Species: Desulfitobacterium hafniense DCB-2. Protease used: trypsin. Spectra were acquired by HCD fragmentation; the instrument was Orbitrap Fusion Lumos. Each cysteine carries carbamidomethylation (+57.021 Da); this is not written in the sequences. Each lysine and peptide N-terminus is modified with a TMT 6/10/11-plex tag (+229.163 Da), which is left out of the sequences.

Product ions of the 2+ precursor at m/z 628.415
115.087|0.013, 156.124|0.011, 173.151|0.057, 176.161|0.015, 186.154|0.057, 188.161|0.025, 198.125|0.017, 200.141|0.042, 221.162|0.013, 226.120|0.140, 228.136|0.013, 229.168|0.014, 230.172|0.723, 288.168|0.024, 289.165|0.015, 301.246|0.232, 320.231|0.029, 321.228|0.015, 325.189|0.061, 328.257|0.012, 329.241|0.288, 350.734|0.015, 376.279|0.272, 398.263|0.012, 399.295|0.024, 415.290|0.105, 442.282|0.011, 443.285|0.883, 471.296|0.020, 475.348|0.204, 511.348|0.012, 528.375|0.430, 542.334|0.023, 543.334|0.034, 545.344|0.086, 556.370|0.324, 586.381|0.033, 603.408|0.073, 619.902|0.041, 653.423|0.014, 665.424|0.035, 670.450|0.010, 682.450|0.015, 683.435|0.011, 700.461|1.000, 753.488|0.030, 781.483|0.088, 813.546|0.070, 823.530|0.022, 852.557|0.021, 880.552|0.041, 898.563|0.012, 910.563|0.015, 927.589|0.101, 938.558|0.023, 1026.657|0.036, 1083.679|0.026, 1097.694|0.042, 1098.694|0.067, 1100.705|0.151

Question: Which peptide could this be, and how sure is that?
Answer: VNIPQVK
Posterior probability: 99%

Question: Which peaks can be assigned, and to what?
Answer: 198.125 = int. PQ-CO, 200.141 = int. NI-CO, 226.120 = int. PQ, 228.136 = int. NI, 230.172 = tag ion, 301.246 = a1, 325.189 = int. NIP, 329.241 = b1, 350.734 = y4++, 376.279 = y1, 415.290 = a2, 443.285 = b2, 475.348 = y2, 528.375 = a3, 556.370 = b3, 586.381 = y3-NH3, 603.408 = y3, 619.902 = precursor-NH3++, 653.423 = b4, 682.450 = y4-H2O, 683.435 = y4-NH3, 700.461 = y4, 753.488 = a5, 781.483 = b5, 813.546 = y5, 852.557 = a6, 880.552 = b6, 910.563 = y6-NH3, 927.589 = y6

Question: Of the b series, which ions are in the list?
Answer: b1, b2, b3, b4, b5 and b6.

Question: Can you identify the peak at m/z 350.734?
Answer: Identity of m/z 350.734: y4++ - the last 4 residues (PQVK), charge 2+.

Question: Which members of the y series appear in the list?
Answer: y1, y2, y3, y4, y5 and y6.